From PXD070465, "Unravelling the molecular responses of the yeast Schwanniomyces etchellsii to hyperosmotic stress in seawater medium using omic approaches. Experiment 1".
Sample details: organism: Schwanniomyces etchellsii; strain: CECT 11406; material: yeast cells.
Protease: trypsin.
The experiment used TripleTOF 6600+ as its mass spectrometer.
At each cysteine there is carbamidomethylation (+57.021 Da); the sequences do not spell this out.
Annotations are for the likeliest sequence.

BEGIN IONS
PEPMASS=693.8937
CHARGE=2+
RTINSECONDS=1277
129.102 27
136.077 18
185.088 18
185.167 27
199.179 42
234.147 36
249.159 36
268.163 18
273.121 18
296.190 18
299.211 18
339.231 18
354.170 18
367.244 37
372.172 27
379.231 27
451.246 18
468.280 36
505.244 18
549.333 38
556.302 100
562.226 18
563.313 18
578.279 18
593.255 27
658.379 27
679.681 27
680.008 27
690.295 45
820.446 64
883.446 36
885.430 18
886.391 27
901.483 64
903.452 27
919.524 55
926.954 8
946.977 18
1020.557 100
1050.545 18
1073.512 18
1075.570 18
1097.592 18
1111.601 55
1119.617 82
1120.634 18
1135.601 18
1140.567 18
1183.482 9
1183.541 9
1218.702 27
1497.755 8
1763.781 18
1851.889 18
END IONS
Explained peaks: 234.147 y_2, 820.446 y_8, 919.524 y_9, 1020.557 y_10, 1119.617 y_11, 1218.702 y_12, 658.379 y_13^2+, 268.163 b_3, 468.280 b_5, 129.102 y_1-H2O, 901.483 y_9-H2O, 451.246 y_9-H2O^2+, 549.333 b_6-H2O
ID: APVVTVSLADTVSK
Match confidence: 99%
Competing matches: -
Monoisotopic mass: 1385.7766 Da
Precursor mass error: -2.7 ppm
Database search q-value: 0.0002
Stretches of unproven order: S7-V12, S13-K14